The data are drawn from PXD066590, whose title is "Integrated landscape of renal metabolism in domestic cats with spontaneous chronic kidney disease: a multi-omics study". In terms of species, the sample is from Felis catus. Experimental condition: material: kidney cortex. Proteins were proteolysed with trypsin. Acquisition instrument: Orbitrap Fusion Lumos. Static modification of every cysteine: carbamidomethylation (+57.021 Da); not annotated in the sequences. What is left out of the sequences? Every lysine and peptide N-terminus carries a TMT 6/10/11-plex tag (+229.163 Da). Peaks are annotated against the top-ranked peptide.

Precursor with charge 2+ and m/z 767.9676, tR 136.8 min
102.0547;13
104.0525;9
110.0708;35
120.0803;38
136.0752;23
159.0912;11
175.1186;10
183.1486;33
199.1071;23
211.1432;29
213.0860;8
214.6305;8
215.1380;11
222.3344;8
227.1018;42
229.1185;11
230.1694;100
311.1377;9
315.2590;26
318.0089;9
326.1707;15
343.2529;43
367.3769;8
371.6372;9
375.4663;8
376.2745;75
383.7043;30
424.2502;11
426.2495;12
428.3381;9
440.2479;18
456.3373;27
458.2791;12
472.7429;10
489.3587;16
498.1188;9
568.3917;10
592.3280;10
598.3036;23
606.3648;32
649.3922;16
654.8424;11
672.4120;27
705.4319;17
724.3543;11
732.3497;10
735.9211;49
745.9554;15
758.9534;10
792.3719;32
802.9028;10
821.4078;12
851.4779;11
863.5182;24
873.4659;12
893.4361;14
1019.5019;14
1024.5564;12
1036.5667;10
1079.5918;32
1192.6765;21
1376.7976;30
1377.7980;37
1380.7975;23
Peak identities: 376.2745 -> y1 +K; 863.5182 -> y5; 1079.5918 -> y7 +TD; 1192.6765 -> y8 +L; 343.2529 -> b1 +L; 456.3373 -> b2 +L; 672.4120 -> b4 +TD; 315.2590 -> a1; 428.3381 -> a2; 758.9534 -> prec-H2O²⁺; 104.0525 -> Imm-M; 230.1694 -> whole tag
Peptide: LLTDVQLM[+15.9949]K (probable, 90%)
PTMs: oxidation on M8
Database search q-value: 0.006
Protein: HSF-type DNA-binding domain-containing protein (HSF1, A0ABI7VU13)
Location: 140-148
Order not fixed by the main ion series: T3-D4, V5-M8